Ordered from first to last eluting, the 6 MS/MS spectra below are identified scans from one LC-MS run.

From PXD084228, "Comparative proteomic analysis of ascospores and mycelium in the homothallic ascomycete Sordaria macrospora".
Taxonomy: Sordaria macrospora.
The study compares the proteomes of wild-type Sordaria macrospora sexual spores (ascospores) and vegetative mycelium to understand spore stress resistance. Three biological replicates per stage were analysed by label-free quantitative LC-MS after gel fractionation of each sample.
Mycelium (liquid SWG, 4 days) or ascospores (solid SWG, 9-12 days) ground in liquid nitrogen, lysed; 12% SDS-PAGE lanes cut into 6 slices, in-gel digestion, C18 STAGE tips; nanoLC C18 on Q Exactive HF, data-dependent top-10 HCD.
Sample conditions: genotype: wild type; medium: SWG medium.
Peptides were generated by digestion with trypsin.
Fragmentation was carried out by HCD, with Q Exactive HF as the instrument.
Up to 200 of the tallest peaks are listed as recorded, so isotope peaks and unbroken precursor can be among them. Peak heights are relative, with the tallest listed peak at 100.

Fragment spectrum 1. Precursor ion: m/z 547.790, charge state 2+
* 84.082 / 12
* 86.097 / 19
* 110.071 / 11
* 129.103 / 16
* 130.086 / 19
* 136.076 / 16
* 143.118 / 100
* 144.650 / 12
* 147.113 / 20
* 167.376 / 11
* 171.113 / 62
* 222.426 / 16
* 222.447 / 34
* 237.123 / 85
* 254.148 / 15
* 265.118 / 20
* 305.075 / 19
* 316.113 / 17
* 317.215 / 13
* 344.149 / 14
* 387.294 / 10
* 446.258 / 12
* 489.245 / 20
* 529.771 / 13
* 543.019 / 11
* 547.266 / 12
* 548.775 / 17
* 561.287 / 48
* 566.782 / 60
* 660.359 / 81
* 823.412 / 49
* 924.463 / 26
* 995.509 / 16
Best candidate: VATYVDEAVK (prob. 99%)
Theoretical neutral mass: 1093.5655 Da
Share of listed intensity explained: 71%
Bond coverage: 8 of 9
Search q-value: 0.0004
Protein's organism: Sordaria macrospora
Precursor neutral mass: 1093.565 Da
Identified fragments: 84.082 = imm K-NH3; 129.103 = y1-H2O; 130.086 = y1-NH3; 136.076 = imm Y; 143.118 = a2; 147.113 = y1; 171.113 = b2; 237.123 = internal-TY-CO; 254.148 = b3-H2O; 265.118 = internal-TY; 316.113 = internal-DEA; 317.215 = y3; 446.258 = y4; 489.245 = y9-H2O(2+); 561.287 = y5; 660.359 = y6; 823.412 = y7; 924.463 = y8; 995.509 = y9

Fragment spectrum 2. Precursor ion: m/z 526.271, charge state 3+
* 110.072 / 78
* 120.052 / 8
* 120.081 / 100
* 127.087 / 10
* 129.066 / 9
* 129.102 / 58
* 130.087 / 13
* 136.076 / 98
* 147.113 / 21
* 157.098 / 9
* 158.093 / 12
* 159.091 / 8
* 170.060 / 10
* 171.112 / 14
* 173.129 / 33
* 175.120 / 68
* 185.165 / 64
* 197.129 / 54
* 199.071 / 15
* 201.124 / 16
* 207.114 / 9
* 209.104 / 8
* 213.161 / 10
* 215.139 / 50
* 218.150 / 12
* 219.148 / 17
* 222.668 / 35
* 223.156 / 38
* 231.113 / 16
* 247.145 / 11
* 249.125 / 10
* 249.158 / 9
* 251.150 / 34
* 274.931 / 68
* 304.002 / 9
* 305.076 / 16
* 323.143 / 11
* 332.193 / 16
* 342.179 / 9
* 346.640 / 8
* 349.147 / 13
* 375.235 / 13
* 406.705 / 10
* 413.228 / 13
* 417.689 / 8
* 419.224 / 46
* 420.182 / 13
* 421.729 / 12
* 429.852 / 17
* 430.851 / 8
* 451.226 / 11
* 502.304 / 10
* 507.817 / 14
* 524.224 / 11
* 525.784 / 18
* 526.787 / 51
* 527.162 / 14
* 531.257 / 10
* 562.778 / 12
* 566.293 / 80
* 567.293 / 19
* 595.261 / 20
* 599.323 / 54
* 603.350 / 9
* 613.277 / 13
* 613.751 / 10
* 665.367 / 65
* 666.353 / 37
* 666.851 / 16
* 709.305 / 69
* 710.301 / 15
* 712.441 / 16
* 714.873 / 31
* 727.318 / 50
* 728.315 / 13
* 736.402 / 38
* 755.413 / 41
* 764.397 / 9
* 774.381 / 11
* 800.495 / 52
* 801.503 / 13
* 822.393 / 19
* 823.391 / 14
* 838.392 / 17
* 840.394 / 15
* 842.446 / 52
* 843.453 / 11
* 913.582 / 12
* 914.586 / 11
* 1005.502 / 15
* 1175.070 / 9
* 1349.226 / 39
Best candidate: EFQHANIAVFSNAK at M+1 (prob. 90%)
Theoretical neutral mass: 1574.7841 Da
Share of listed intensity explained: 36%
Bond coverage: 9 of 13
Precursor neutral mass: 1575.791 Da (M+1 peak)
Identified fragments: 110.072 = imm H; 120.081 = imm F; 129.102 = y1-H2O; 130.087 = y1-NH3; 147.113 = y1; 201.124 = y2-NH3; 218.150 = y2; 249.125 = a2; 332.193 = y3; 419.224 = y4; 524.224 = b4-H2O; 566.293 = y5; 567.293 = y5 iso1; 595.261 = b5-H2O; 613.277 = b5; 665.367 = y6; 709.305 = b6-H2O; 714.873 = y13-H2O(2+); 727.318 = b6; 728.315 = b6 iso1; 736.402 = y7; 822.393 = b7-H2O; 823.391 = b7-H2O iso1; 840.394 = b7

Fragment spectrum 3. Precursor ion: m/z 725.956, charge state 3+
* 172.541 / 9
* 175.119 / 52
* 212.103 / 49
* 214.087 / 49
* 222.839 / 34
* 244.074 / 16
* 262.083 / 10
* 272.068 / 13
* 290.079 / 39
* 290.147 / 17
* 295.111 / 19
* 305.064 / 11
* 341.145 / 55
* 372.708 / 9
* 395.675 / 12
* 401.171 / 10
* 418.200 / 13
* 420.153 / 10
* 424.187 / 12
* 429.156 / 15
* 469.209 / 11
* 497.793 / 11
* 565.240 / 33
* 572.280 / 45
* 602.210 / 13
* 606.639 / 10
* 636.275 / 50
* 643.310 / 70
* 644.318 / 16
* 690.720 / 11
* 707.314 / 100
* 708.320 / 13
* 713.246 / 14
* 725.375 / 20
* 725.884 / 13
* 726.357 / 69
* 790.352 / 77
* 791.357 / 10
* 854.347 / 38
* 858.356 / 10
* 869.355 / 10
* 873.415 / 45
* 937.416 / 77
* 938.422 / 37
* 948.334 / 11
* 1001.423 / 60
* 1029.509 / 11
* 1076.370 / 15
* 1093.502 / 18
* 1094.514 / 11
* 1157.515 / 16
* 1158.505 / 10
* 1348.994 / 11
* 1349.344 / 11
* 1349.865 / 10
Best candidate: EC[Carbamidomethyl]PNETC[Carbamidomethyl]GAGVFM[Oxidation]AAM[Oxidation]QDR (prob. 99%)
Theoretical neutral mass: 2174.8489 Da
Share of listed intensity explained: 58%
Bond coverage: 12 of 18
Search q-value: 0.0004
Protein's organism: Sordaria macrospora
Precursor neutral mass: 2174.846 Da
Identified fragments: 175.119 = y1; 262.083 = a2; 272.068 = b2-H2O; 290.079 = b2; 290.147 = y2; 341.145 = internal-PNE; 401.171 = y3-NH3; 418.200 = y3; 565.240 = y4; 572.280 = y5-CH4SO; 636.275 = y5; 707.314 = y6; 708.320 = y6 iso1; 713.246 = b6-H2O; 790.352 = y7-CH4SO; 791.357 = y7-CH4SO iso1; 854.347 = y7; 937.416 = y8-CH4SO; 938.422 = y8-CH4SO iso1; 948.334 = b8; 1001.423 = y8; 1076.370 = b10; 1093.502 = y10-CH4SO; 1094.514 = y10-CH4SO iso1; 1157.515 = y10

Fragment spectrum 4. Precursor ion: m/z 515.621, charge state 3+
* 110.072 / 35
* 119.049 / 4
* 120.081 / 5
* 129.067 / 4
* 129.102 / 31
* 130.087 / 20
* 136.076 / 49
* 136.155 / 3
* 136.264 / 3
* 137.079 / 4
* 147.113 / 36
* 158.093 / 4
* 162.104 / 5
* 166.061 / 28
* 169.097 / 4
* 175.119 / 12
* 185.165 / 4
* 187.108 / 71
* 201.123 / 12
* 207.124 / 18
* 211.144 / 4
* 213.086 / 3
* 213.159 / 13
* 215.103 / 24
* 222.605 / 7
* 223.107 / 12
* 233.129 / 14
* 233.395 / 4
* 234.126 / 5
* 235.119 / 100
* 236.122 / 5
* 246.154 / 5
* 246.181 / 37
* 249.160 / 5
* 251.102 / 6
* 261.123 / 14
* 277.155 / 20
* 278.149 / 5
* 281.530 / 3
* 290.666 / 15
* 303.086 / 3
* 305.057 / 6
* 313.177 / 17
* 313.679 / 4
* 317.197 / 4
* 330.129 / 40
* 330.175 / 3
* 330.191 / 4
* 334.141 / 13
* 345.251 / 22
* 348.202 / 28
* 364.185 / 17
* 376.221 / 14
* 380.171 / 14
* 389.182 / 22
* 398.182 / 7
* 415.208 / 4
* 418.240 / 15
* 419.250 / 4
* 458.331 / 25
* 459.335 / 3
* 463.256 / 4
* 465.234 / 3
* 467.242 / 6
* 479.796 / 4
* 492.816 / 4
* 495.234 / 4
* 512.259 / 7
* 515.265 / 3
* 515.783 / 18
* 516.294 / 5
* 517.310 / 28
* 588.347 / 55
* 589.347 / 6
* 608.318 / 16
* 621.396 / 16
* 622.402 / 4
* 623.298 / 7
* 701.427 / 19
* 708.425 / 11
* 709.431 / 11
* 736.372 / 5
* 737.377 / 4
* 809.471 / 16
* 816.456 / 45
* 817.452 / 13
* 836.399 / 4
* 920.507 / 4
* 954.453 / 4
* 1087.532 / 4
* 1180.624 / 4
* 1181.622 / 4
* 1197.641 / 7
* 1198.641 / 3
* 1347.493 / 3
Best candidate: LPHPYQTSYLVVK (prob. 99%)
Theoretical neutral mass: 1543.8399 Da
Share of listed intensity explained: 37%
Bond coverage: 10 of 12
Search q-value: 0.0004
Protein's organism: Sordaria macrospora
Precursor neutral mass: 1543.841 Da
Identified fragments: 110.072 = imm H; 129.102 = y1-H2O; 130.087 = y1-NH3; 136.076 = imm Y; 137.079 = imm Y iso1; 147.113 = y1; 211.144 = b2; 246.181 = y2; 330.191 = b3-H2O; 345.251 = y3; 348.202 = b3; 364.185 = internal-SYL; 376.221 = internal-YLV; 389.182 = internal-PYQ; 398.182 = internal-HPY; 458.331 = y4; 459.335 = y4 iso1; 463.256 = internal-SYLV; 465.234 = internal-TSYL; 495.234 = internal-PHPY; 608.318 = b5; 621.396 = y5; 622.402 = y5 iso1; 708.425 = y6; 736.372 = b6; 737.377 = b6 iso1; 809.471 = y7; 920.507 = y8-NH3; 1087.532 = b9; 1180.624 = y10-NH3; 1181.622 = y10-NH3 iso1; 1197.641 = y10; 1198.641 = y10 iso1

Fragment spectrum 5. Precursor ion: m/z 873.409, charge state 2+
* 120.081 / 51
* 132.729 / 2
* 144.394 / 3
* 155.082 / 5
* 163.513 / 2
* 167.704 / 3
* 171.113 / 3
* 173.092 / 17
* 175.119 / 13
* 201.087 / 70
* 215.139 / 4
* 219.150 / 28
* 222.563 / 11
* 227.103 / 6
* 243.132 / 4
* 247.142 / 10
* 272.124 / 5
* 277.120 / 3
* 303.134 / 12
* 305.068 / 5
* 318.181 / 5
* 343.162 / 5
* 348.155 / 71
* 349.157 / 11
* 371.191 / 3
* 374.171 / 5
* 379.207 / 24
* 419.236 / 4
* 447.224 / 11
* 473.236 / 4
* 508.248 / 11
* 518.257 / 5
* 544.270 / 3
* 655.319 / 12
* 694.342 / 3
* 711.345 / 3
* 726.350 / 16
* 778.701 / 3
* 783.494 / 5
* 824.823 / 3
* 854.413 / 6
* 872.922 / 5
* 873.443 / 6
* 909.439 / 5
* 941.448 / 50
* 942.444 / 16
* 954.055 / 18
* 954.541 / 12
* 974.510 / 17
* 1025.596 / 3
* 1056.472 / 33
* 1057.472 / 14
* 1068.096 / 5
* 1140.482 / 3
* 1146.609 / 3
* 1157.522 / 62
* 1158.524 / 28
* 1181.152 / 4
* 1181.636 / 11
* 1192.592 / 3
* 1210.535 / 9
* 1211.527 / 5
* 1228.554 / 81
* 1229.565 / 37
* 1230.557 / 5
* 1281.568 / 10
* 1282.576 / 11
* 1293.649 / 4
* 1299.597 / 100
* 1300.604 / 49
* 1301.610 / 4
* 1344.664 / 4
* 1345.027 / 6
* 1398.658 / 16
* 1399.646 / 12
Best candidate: AEFVAATDSQAFEGFR (prob. 99%)
Theoretical neutral mass: 1744.8057 Da
Share of listed intensity explained: 79%
Bond coverage: 13 of 15
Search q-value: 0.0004
Protein's organism: Sordaria macrospora
Precursor neutral mass: 1744.803 Da
Identified fragments: 120.081 = imm F; 171.113 = internal-VA; 173.092 = a2; 175.119 = y1; 201.087 = b2; 219.150 = internal-FV-CO; 247.142 = internal-FV; 277.120 = internal-EF; 318.181 = internal-FVA; 348.155 = b3; 349.157 = b3 iso1; 379.207 = y3; 447.224 = b4; 508.248 = y4; 518.257 = b5; 655.319 = y5; 726.350 = y6; 854.413 = y7; 941.448 = y8; 942.444 = y8 iso1; 1056.472 = y9; 1057.472 = y9 iso1; 1140.482 = y10-NH3; 1157.522 = y10; 1158.524 = y10 iso1; 1210.535 = y11-H2O; 1228.554 = y11; 1229.565 = y11 iso1; 1281.568 = y12-H2O; 1282.576 = y12-NH3; 1299.597 = y12; 1300.604 = y12 iso1; 1301.610 = y12 iso2; 1398.658 = y13

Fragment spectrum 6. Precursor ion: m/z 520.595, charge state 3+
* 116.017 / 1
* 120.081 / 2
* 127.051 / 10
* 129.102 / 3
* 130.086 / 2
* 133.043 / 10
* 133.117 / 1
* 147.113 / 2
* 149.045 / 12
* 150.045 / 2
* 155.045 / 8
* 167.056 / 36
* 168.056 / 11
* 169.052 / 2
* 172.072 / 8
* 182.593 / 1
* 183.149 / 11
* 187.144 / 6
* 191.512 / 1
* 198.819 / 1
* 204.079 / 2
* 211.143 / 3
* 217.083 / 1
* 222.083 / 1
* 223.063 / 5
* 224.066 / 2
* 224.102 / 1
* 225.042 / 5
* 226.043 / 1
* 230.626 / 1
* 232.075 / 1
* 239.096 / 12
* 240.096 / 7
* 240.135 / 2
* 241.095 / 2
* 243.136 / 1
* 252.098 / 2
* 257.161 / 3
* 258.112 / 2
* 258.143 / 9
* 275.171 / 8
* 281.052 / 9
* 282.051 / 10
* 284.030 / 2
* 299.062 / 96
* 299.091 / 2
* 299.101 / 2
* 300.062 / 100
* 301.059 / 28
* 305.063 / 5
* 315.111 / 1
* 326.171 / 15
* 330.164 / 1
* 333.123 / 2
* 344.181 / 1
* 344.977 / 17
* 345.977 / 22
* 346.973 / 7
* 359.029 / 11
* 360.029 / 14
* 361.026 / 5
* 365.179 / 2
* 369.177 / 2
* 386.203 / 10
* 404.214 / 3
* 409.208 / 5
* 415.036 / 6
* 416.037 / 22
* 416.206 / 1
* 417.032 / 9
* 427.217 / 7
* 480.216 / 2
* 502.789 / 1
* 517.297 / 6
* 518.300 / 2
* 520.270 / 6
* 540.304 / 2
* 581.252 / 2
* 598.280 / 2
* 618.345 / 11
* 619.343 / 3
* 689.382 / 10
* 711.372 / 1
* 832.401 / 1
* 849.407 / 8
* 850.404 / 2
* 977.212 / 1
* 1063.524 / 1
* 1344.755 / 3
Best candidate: GNPLDTLC[Carbamidomethyl]ATLEQK (prob. 90%)
Theoretical neutral mass: 1558.7661 Da
Share of listed intensity explained: 17%
Bond coverage: 9 of 13
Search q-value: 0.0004
Protein's organism: Sordaria macrospora
Precursor neutral mass: 1558.763 Da
Identified fragments: 129.102 = y1-H2O; 130.086 = y1-NH3; 133.043 = imm C(cam); 147.113 = y1; 155.045 = b2-NH3; 172.072 = b2; 252.098 = b3-NH3; 257.161 = y2-H2O; 258.143 = y2-NH3; 275.171 = y2; 365.179 = b4-NH3; 386.203 = y3-H2O; 404.214 = y3; 416.206 = y7-H2O(2+); 517.297 = y4; 518.300 = y4 iso1; 581.252 = b6-NH3; 598.280 = b6; 618.345 = y5; 619.343 = y5 iso1; 689.382 = y6; 711.372 = b7; 849.407 = y7; 850.404 = y7 iso1